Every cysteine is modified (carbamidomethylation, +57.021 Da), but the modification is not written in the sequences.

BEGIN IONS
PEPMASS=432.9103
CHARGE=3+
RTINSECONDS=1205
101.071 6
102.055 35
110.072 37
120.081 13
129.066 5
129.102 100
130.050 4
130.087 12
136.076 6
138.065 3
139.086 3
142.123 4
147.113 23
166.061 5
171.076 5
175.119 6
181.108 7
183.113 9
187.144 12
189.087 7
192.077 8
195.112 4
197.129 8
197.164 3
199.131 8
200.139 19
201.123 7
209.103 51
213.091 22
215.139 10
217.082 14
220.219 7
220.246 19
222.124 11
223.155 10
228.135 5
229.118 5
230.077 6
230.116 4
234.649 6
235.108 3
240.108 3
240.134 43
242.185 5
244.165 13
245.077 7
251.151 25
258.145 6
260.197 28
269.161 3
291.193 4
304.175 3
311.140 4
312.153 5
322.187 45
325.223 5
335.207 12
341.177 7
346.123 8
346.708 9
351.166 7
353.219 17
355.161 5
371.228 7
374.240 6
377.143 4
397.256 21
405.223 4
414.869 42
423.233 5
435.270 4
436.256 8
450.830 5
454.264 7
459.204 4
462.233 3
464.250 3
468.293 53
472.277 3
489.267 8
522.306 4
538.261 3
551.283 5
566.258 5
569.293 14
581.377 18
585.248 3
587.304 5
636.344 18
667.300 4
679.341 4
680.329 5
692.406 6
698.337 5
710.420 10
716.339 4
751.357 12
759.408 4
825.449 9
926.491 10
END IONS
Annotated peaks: 147.113 y1 +K, 260.197 y2 +L, 397.256 y3 +H, 199.131 y3²⁺, 468.293 y4 +A, 234.649 y4²⁺, 581.377 y5 +I, 291.193 y5²⁺, 710.420 y6 +E, 825.449 y7 +D, 926.491 y8 +T, 258.145 b2 +EK, 371.228 b3 +I, 472.277 b4 +T, 587.304 b5 +D, 129.102 y1-H2O, 130.087 y1-NH3, 242.185 y2-H2O, 692.406 y6-H2O, 346.708 y6-H2O²⁺, 240.134 b2-H2O, 353.219 b3-H2O, 454.264 b4-H2O, 569.293 b5-H2O, 698.337 b6-H2O, 102.055 a1, 322.187 IAH internal, 346.123 TDE internal, 435.270 IAHL internal, 110.072 immonium H
Call: EKITDEIAHLK
Confidence: 0.99
Modified residues: none
Chemical formula: C57H97N15O19
Calculated mass: 1295.7085 Da
Bonds covered: 9 of 10
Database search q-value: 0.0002
Source protein: Sphingolipid long chain base-responsive protein LSP1 (LSP1, Q12230)
Position in protein: 147-157
Precursor neutral mass: 1295.709 Da
Stretches of unproven order: E1-K2

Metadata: The sample comes from Saccharomyces cerevisiae. Conditions of this sample: strain: BY4741; material: anti-HA immunoprecipitate of cell lysate; genotype: rub1 deletion expressing HA-tagged P. falciparum NEDD8; treatment: anti-HA immunoprecipitation; medium: YPD; extract: in-gel tryptic digest. The digesting enzyme was trypsin. Spectra were acquired by HCD fragmentation; the instrument was Q Exactive HF.